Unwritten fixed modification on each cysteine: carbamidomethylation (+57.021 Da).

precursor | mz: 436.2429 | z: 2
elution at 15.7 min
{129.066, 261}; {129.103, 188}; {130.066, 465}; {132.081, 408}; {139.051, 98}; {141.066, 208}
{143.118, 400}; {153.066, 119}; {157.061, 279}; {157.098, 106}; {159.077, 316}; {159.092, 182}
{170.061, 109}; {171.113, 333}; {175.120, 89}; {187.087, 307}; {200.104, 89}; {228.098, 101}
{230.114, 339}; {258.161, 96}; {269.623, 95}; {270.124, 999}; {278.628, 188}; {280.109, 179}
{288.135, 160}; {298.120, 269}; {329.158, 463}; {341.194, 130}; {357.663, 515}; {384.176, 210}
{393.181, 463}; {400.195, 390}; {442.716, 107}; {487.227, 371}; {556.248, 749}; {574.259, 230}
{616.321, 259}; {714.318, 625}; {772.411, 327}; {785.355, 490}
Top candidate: VGVFQHGK, probability 0.60 or none of these, probability 0.40
Measured neutral mass: 870.471 Da
Fragment matches: 129.103 [a2] | 157.098 [b2] | 341.194 [y3] | 616.321 [y5] | 772.411 [y7]

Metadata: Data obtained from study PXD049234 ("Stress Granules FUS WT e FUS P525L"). Biological source: Homo sapiens. Enzyme: trypsin. Fragmentation was carried out by HCD, with Orbitrap Exploris 480 as the instrument.